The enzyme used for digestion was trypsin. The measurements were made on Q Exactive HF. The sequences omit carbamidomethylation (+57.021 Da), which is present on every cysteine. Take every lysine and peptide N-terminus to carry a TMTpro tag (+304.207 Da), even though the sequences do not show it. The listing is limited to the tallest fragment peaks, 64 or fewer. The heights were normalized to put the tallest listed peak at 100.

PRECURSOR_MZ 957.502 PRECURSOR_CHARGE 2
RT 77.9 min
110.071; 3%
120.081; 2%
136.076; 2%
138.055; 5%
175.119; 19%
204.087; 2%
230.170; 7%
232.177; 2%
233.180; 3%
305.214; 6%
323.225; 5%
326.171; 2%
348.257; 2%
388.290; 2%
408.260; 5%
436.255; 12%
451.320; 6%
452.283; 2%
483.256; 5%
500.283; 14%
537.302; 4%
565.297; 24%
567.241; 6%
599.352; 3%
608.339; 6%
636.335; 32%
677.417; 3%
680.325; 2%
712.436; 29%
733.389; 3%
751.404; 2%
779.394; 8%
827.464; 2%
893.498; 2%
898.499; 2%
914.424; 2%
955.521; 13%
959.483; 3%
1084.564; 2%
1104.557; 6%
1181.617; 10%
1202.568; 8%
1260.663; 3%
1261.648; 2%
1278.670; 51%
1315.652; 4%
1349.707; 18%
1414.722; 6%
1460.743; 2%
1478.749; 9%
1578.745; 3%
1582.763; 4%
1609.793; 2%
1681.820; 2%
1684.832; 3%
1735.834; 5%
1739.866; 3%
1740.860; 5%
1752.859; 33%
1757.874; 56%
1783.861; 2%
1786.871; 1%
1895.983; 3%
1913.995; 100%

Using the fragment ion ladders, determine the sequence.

The precursor at m/z 957.502 with charge 2+ has a neutral mass of 1912.989 Da.

The y-ion series, read from the C-terminus, with a start of 19.018 (water plus a proton):
y1 175.119: +156.101 = R
y ion 500.283: +325.164 = an unresolved gap
y ion 599.352: +99.069 = V
y ion 712.436: +113.084 = L/I
y ion 827.464: +115.028 = D
y ion 898.499: +71.035 = A
y ion 955.521: +57.022 = G
y ion 1084.564: +129.043 = E
y ion 1181.617: +97.053 = P
y ion 1278.670: +97.053 = P
y ion 1349.707: +71.037 = A
y ion 1478.749: +129.042 = E
From the final y ion to the whole peptide (MH+): 435.25 = M with the terminal +304.21

From a start of one proton (1.007), the b ions read from the N-terminal end:
b1 436.255: +435.248 = M with the terminal +304.21
b2 565.297: +129.042 = E
b3 636.335: +71.038 = A
b4 733.389: +97.054 = P
b6 959.483: +226.094 = a gap, perhaps E + P
b ion 1202.568: +243.085 = a gap, perhaps D + Q, or E + N, or G + W
b ion 1315.652: +113.084 = L/I
b ion 1414.722: +99.070 = V

What the steps support is MEAPPEGADLV[gap 325.164]R; they leave the rest open. Read L as L or I.

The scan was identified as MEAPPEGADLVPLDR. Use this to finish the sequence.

The gap of 325.164 is PLD, calculated 325.164.
Calculated mass 1912.989 Da; observed 1912.989 Da.

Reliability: 99%
Peak identities: precursor 1913.995; y12 1278.670; b3 636.335; y6 712.436; b2 565.297; y1 175.119; y13 1349.707; y4 500.283; y9 955.521; b1 436.255; y11 1181.617; y14 1478.749; b9 1202.568; b11 1414.722; whole tag 305.214; PPEGAD internal 567.241; a3 608.339; y4-17 483.256; a1 408.260; a2 537.302; b10 1315.652; b4 733.389; y5 599.352; b6 959.483; y12-18 1260.663; y14-18 1460.743; y7 827.464; y10 1084.564; y12-17 1261.648; PLD internal 326.171; y8 898.499